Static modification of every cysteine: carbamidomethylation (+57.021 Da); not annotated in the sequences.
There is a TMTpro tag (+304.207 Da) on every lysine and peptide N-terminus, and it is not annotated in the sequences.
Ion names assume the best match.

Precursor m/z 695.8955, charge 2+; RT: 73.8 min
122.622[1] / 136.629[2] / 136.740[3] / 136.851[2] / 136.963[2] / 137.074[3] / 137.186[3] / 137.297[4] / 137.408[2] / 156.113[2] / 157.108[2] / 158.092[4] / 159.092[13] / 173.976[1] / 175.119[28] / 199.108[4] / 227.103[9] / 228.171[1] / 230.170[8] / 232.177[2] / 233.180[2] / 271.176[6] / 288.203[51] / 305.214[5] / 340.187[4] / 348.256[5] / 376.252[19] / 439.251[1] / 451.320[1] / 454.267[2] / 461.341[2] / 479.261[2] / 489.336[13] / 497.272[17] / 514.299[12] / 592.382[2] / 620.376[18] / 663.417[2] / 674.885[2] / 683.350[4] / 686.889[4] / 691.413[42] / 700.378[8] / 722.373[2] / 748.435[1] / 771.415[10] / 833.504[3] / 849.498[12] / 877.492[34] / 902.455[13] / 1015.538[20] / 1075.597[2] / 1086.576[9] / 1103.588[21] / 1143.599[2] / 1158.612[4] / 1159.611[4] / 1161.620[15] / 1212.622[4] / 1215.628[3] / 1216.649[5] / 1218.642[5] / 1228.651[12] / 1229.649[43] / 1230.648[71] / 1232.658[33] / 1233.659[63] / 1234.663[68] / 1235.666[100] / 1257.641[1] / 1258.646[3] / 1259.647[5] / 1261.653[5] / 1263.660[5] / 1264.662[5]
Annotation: 157.108 = y1-H2O; 158.092 = y1-NH3; 159.092 = immonium W; 175.119 = y1; 271.176 = y2-NH3; 288.203 = y2; 305.214 = intact tag; 340.187 = internal PEL; 348.256 = a1; 376.252 = b1; 461.341 = a2; 489.336 = b2; 497.272 = y4-NH3; 514.299 = y4; 592.382 = a3; 620.376 = b3; 663.417 = a4; 683.350 = y5-NH3; 686.889 = prec-H2O(2+); 691.413 = b4; 700.378 = y5; 771.415 = y6; 849.498 = a5; 877.492 = b5; 902.455 = y7; 1015.538 = y8; 1075.597 = a7; 1103.588 = b7
Ranking:
- ALMAWPELR: firm
PTMs: only the fixed ones; Chemical formula: C58[13C]7H104N14[15N]2O15S; Theoretical neutral mass: 1389.7763 Da; Mass error: +0.1 ppm; Cleavages seen: 7 of 8; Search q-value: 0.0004; Protein: Cxx1c protein (Rtl8c, Q9D6I0); Location: 10-18; Protein's organism: Mus musculus; Peptide ends: one end was not made by the enzyme; Order not shown by the fragments: P6-E7

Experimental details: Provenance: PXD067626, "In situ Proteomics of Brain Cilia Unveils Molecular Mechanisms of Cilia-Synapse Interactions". Sample species: Mus musculus. The sample: extract: streptavidin-enriched biotinylated proteins; fraction: fraction 10. The protease here was trypsin. Fragmentation was carried out by HCD.